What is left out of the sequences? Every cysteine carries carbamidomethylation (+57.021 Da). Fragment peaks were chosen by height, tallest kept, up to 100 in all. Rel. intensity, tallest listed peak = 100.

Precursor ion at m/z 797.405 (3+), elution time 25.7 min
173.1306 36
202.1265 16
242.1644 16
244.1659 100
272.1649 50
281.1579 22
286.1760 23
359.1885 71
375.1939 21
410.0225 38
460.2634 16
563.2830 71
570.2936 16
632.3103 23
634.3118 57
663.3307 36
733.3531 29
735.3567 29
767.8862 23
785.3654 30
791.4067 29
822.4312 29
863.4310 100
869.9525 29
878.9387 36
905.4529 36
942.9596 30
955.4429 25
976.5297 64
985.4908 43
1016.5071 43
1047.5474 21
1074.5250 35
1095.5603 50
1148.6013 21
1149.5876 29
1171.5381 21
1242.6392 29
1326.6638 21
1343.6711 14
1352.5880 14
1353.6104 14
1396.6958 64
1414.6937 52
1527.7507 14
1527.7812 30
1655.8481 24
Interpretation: TVAVDLRDDWATALQTAGFDPK, near certain, 99%
Elemental formula: C106H164N28O35
Explained intensity: 67%
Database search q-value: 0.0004
Precursor neutral mass: 2389.193 Da
Stretches of unproven order: T1-V2, V4-D9, W10-A11, P21-K22
Matched peaks:
- y2, 244.1659
- y3, 359.1885
- y5, 563.2830
- y6, 634.3118
- y7, 735.3567
- y8, 863.4310
- y10, 1047.5474
- y11, 1148.6013
- y20++, 1095.5603
- b3, 272.1649
- b9, 985.4908
- b12, 1343.6711
- b13, 1414.6937
- b14, 1527.7812
- b15, 1655.8481
- b16++, 878.9387
- b18++, 942.9596
- b19++, 1016.5071
- b12-H2O++, 663.3307
- b13-H2O, 1396.6958
- b16-H2O++, 869.9525
- b17-H2O++, 905.4529
- a2, 173.1306
- precursor-H2O+++, 791.4067
- internal-TAL, 286.1760

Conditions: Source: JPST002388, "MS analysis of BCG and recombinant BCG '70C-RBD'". Enzyme: trypsin. MS used: TripleTOF 5600.